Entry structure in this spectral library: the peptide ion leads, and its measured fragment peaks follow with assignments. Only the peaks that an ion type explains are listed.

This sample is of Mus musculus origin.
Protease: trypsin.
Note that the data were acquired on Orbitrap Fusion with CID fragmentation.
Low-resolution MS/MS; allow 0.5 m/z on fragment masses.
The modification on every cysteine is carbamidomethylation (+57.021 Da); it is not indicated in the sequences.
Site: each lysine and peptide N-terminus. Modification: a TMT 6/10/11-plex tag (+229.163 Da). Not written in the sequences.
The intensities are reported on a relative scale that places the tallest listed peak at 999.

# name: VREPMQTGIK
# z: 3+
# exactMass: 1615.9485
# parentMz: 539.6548
|MZ|RA|ion|
|---:|---:|---:|
|307.85|358|b(3)++|
|376.39|838|y(1)+|
|421.92|221|b(5)++|
|485.82|658|b(6)++|
|489.37|433|y(2)+|
|533.86|998|prec-H2O+++|
|546.51|838|y(3)+|
|547.39|144|y(3)+ 13C|
|564.83|291|b(8)++|
|597.51|570|b(3)-NH3+|
|621.65|247|b(9)++|
|630.51|192|y(4)-NH3+|
|647.48|999|y(4)+|
|648.48|118|y(4)+ 13C|
|758.52|153|y(5)-NH3+|
|775.47|210|y(5)+|
|825.56|428|b(5)-NH3+|
|1003.59|120|y(7)+|
END
Confidence in the match: 99%